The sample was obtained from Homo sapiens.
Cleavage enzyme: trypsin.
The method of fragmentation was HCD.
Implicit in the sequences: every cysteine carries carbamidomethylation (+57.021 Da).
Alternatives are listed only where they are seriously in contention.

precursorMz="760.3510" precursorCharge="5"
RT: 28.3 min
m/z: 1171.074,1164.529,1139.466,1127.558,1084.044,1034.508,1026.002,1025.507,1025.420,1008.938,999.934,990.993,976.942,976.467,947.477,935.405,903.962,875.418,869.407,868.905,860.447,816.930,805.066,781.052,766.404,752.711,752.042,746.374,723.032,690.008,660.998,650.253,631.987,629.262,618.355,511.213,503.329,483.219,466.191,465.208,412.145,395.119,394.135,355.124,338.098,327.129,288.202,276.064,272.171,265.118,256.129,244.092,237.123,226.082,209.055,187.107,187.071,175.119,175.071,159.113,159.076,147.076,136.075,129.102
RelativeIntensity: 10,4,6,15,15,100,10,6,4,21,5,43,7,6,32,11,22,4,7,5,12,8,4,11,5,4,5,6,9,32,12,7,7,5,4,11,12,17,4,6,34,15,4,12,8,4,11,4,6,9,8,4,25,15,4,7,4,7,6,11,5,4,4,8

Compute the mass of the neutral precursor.
By the relation M = (m/z − 1.00728) × 5, M is 3796.719 Da.

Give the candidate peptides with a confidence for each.
[Gln->pyro-Glu]-QNEGVNERDNCSASSVSSSSSTLEREEKEDKLSR
Confidence: secure
Could also be: none

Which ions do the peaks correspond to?
- internal-SS-CO, 147.076
- internal-SA, 159.076
- internal-SV-CO, 159.113
- internal-SS, 175.071
- y_1, 175.119
- internal-EG, 187.071
- internal-SV, 187.107
- b_2-NH3, 209.055
- b_2, 226.082
- internal-NE, 244.092
- a_3, 327.129
- b_3-NH3, 338.098
- b_3, 355.124
- b_4-H2O, 394.135
- b_4-NH3, 395.119
- b_4, 412.145
- a_5, 483.219
- y_4, 503.329
- b_5, 511.213
- y_5, 618.355
- y_16+++, 631.987
- b_11++, 650.253
- y_17+++, 660.998
- y_18+++, 690.008
- y_19+++, 723.032
- y_20+++, 752.042
- y_12++, 766.404
- y_21+++, 781.052
- y_13++, 816.930
- y_14++, 860.447
- y_15++, 903.962
- y_16++, 947.477
- y_17++, 990.993
- b_9, 1025.420
- y_18-H2O++, 1025.507
- y_18-NH3++, 1026.002
- y_18++, 1034.508
- y_19++, 1084.044
- y_20++, 1127.558
- b_10, 1139.466
- y_21++, 1171.074

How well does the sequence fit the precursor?
Computed m/z 760.3481, giving +3.8 ppm error.

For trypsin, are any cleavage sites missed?
4; cleavage was missed after R8, R25, K28 and K31.

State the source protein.
FH1/FH2 domain-containing protein 3 (FHOD3, Q2V2M9), residues 615 to 648.

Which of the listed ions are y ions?
y1, y4, y5, y12, y13, y14, y15, y16, y17, y18, y19, y20 and y21.